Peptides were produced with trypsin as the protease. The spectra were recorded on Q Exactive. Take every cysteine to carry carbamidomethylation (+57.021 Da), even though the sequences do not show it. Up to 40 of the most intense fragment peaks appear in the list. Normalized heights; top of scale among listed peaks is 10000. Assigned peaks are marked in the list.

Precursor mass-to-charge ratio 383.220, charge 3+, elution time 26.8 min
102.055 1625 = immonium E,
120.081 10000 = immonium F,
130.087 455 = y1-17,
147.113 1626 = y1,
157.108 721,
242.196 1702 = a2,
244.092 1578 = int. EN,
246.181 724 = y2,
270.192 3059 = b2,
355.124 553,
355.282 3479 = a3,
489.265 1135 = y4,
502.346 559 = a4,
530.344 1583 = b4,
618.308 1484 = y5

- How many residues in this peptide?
  Residues: 9.

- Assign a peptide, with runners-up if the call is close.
  RLIFENEVK (0.99)